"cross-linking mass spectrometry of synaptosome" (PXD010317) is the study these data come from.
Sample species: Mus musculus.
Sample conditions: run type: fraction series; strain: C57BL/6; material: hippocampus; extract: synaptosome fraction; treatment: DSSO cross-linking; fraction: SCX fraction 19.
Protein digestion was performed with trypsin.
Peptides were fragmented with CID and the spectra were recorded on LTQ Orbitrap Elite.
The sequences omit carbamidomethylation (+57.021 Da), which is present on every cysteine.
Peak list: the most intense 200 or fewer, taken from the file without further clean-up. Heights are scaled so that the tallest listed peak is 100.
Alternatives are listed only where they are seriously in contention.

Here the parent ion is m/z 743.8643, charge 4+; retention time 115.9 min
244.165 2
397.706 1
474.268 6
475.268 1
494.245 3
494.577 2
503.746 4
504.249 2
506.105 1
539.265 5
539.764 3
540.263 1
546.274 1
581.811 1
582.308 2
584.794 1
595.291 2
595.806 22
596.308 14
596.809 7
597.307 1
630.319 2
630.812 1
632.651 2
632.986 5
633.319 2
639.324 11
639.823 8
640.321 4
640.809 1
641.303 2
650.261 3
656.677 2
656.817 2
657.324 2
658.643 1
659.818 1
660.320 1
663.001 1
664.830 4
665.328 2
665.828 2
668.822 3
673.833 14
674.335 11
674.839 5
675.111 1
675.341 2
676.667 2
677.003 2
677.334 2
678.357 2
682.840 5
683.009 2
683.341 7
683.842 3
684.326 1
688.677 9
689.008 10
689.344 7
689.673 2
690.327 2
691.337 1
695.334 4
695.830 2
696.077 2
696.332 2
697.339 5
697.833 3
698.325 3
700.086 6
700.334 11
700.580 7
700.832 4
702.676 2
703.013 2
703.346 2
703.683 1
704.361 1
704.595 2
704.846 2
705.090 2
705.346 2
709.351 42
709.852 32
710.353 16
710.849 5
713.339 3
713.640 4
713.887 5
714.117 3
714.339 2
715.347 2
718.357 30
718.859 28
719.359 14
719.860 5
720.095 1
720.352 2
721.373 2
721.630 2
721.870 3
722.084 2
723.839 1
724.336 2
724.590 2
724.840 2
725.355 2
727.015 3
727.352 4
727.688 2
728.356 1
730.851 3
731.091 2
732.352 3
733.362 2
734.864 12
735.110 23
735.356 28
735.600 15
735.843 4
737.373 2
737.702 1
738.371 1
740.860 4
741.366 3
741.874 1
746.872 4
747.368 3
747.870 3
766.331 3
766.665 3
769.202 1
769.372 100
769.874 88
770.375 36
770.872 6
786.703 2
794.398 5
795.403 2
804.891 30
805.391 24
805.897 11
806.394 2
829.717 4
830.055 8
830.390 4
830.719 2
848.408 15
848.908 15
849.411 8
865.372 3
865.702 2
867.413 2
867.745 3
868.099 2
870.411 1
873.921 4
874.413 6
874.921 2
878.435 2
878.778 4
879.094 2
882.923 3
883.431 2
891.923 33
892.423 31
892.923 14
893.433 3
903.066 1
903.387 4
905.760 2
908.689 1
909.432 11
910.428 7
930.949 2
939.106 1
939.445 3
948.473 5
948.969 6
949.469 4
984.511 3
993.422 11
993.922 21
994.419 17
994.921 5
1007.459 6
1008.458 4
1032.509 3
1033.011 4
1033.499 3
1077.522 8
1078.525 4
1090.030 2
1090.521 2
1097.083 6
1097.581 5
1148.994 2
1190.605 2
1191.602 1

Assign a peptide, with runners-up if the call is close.
1) RYMMIVDPAISSAGPAGSYRPYDEGLR: 99%

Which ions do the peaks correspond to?
474.268 y4, 584.794 y9^2+, 656.817 y11^2+, 740.860 y13^2+, 494.245 y13^3+, 769.372 y14^2+, 804.891 y15^2+, 848.408 y16^2+, 891.923 y17^2+, 948.473 y18^2+, 632.651 y18^3+, 1032.509 y20^2+, 688.677 y20^3+, 1090.030 y21^2+, 727.015 y21^3+, 939.445 y26^3+, 695.334 b5, 794.398 b6, 397.706 b6^2+, 909.432 b7, 503.746 b8^2+, 1077.522 b9, 539.265 b9^2+, 1190.605 b10, 595.806 b10^2+, 639.324 b11^2+, 682.840 b12^2+, 718.357 b13^2+, 746.872 b14^2+, 732.352 y13-NH3^2+, 882.923 y17-H2O^2+, 630.319 b11-H2O^2+, 630.812 b11-NH3^2+, 673.833 b12-H2O^2+, 709.351 b13-H2O^2+, 475.268 y4 13C, 494.577 y13^3+ 13C, 504.249 b8^2+ 13C, 539.764 b9^2+ 13C, 540.263 b9^2+ 13C2, 596.308 b10^2+ 13C, 596.809 b10^2+ 13C2, 597.307 b10^2+ 13C3, 639.823 b11^2+ 13C, 640.321 b11^2+ 13C2, 657.324 y11^2+ 13C, 674.335 b12-H2O^2+ 13C, 674.839 b12-H2O^2+ 13C2, 675.341 b12-H2O^2+ 13C3, 683.341 b12^2+ 13C, 683.842 b12^2+ 13C2, 689.008 y20^3+ 13C, 689.344 y20^3+ 13C2, 689.673 y20^3+ 13C3, 696.332 b5 13C, 709.852 b13-H2O^2+ 13C, 710.353 b13-H2O^2+ 13C2, 710.849 b13-H2O^2+ 13C3, 718.859 b13^2+ 13C, 719.359 b13^2+ 13C2, 719.860 b13^2+ 13C3, 727.352 y21^3+ 13C, 727.688 y21^3+ 13C2, 741.366 y13^2+ 13C, 741.874 y13^2+ 13C2, 747.368 b14^2+ 13C, 747.870 b14^2+ 13C2, 769.874 y14^2+ 13C, 770.375 y14^2+ 13C2, 770.872 y14^2+ 13C3, 795.403 b6 13C, 805.391 y15^2+ 13C, 805.897 y15^2+ 13C2, 806.394 y15^2+ 13C3, 848.908 y16^2+ 13C, 849.411 y16^2+ 13C2, 883.431 y17-H2O^2+ 13C, 892.423 y17^2+ 13C, 892.923 y17^2+ 13C2, 910.428 b7 13C, 948.969 y18^2+ 13C, 949.469 y18^2+ 13C2, 1033.011 y20^2+ 13C, 1078.525 b9 13C, 1191.602 b10 13C

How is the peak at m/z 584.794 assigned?
The identity of the m/z 584.794 peak is y9^2+: the last 9 residues (YRPYDEGLR), charge 2+.

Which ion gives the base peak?
That's y14^2+ at m/z 769.372, in other words the last 14 residues (GPAGSYRPYDEGLR), charge 2+.

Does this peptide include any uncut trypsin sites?
1: after R1.